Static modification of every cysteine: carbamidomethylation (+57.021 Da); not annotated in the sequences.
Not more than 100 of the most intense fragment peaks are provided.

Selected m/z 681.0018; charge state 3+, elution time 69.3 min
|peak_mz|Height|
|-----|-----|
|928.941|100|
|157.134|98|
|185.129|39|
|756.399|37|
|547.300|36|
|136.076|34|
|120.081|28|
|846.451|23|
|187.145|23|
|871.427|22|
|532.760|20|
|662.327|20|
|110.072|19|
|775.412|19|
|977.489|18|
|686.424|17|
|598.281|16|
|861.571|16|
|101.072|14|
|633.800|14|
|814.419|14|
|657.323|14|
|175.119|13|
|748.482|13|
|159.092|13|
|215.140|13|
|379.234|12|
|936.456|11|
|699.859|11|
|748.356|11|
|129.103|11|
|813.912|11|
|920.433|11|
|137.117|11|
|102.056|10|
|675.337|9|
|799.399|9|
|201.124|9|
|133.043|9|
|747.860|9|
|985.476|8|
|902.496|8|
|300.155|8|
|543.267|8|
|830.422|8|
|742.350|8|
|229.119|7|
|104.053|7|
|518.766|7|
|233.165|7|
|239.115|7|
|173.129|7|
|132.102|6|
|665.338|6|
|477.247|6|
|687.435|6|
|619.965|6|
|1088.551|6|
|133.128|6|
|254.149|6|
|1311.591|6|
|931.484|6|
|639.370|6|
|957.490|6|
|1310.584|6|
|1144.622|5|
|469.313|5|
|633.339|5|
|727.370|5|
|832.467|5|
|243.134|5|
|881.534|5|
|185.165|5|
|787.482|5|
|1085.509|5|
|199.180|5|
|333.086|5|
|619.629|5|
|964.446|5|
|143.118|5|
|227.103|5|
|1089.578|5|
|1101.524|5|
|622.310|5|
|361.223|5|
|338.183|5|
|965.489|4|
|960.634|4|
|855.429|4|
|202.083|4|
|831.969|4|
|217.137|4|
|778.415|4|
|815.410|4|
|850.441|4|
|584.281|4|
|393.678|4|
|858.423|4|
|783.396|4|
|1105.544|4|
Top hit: ALDDDIRHQMALDWVSR - very high
Chemical formula: C87H137N27O28S | Intensity explained: 59% | Backbone bonds with an ion: 15 of 16 | Protein's organism: Homo sapiens | Measured neutral mass: 2039.984 Da | Stretches of unproven order: V15-S16
Fragment annotation:
ion	m/z
imm Q	101.072
imm M	104.053
imm H	110.072
a2	157.134
imm W	159.092
y1	175.119
b2	185.129
LD-CO internal	201.124
LD internal	229.119
b3	300.155
y3	361.223
b9++	532.760
y4	547.300
b10++	598.281
y15+++	619.629
y15+++ isotope	619.965
b11++	633.800
y16+++	657.323
y5	662.327
y11++	699.859
b13++	747.860
b13++ isotope	748.356
y12++	756.399
y6	775.412
b7	799.399
y13++	813.912
y13++ isotope	814.419
y7	846.451
y14++	871.427
y15-NH3++	920.433
y15++	928.941
b8	936.456
y8	977.489
y16++	985.476
y9	1105.544

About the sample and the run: The origin of the sample is Homo sapiens. Sample details: extract: whole proteome; method: triplex SILAC (light/medium/heavy), basic reversed-phase fractionation, Q Exactive; silac mix: light DMSO, medium lenalidomide 1 uM, heavy lenalidomide 10 uM; fraction: 11. Proteins were digested with trypsin. The fragments were produced by HCD.